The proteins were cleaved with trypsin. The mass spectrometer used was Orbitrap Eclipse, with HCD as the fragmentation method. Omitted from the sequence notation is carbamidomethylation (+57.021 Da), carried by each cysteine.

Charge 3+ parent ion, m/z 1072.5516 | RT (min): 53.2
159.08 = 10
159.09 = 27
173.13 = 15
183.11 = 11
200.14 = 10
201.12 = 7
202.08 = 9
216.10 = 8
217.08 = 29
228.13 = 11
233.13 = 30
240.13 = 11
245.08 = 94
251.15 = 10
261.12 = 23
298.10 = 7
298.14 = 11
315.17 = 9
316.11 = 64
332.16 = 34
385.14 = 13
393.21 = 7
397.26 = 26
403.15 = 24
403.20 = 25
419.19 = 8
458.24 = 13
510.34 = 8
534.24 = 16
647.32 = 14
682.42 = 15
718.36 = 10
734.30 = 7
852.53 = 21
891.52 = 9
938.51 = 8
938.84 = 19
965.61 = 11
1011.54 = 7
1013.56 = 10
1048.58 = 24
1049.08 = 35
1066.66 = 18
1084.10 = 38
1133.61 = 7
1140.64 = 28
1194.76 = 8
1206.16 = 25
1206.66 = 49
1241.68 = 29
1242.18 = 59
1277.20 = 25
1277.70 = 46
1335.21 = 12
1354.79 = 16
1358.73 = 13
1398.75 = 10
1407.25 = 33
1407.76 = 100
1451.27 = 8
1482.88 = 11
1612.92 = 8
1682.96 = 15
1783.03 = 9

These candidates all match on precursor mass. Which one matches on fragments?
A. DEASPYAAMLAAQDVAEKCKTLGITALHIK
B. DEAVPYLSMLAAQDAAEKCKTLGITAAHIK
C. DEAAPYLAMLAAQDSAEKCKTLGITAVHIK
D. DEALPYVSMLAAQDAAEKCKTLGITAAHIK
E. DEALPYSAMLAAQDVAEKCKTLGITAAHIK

It's A: DEASPYAAMLAAQDVAEKCKTLGITALHIK.

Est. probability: 0.99
Peaks accounted for:
y(26)^2+ M+1	1407.76
b(2)	245.08
b(3)	316.11
y(23)^2+ M+1	1242.18
y(22)^2+ M+1	1206.66
y(24)^2+ M+1	1277.70
y(20)^2+	1084.10
y(19)^2+ M+1	1049.08
internal-PYA	332.16
y(26)^2+	1407.25
internal-PY-CO	233.13
a(2)	217.08
y(23)^2+	1241.68
y(21)^2+	1140.64
y(3)	397.26
y(24)^2+	1277.20
y(22)^2+	1206.16
internal-PYAA	403.20
b(4)	403.15
y(19)^2+	1048.58
internal-PY	261.12
y(8)	852.53
y(10)	1066.66
y(12)	1354.79
internal-PYAAM	534.24
y(6)	682.42
y(15)	1682.96
internal-PYAAML	647.32
y(25)^2+	1358.73
b(4)-H2O	385.14
y(13)	1482.88
y(9)	965.61
internal-LH	251.15
internal-AS	159.08
y(26)-NH3^2+	1398.75
y(16)^2+	891.52
y(4)	510.34
y(11)	1194.76
internal-ASPY	419.19
b(7)	734.30
b(3)-H2O	298.10